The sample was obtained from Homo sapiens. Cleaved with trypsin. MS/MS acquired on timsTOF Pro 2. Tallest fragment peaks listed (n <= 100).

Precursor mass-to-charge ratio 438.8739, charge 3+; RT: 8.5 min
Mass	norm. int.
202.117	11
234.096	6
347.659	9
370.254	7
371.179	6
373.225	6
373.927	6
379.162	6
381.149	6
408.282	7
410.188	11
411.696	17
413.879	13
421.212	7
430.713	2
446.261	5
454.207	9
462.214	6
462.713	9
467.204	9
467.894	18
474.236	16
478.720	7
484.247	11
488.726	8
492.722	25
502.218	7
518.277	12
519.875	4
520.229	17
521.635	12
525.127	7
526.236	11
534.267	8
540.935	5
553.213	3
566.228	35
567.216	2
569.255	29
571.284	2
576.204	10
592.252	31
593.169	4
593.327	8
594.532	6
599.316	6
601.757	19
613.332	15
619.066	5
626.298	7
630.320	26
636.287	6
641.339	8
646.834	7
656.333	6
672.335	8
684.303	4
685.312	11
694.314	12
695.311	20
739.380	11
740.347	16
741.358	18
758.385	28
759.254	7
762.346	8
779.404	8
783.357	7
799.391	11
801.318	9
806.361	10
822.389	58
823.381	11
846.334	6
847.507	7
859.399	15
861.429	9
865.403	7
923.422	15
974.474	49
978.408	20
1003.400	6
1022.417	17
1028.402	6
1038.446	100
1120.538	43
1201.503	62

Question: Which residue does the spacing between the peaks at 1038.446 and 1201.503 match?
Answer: The gap amounts to 163.057; the matching residue is tyrosine (Y) at residue mass 163.063.

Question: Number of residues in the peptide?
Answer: Residue count: 10.

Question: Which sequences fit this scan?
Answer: IYDTQKEM[Oxidation]DR - confident

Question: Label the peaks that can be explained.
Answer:
y4	566.228
y5	694.314
y5++	347.659
y6	822.389
y6++	411.696
y7	923.422
y7++	462.214
y8	1038.446
y9	1201.503
y5-CH4SO	630.320
y9-H2O++	592.252
b7-H2O++	430.713

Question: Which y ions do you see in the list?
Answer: y4, y5, y6, y7, y8 and y9.

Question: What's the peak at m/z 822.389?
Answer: m/z 822.389 is identified as y6, representing the last 6 residues (QKEMDR), charge 1+.

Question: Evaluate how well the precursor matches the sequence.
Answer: The expected m/z is 438.8713, making the error +5.9 ppm.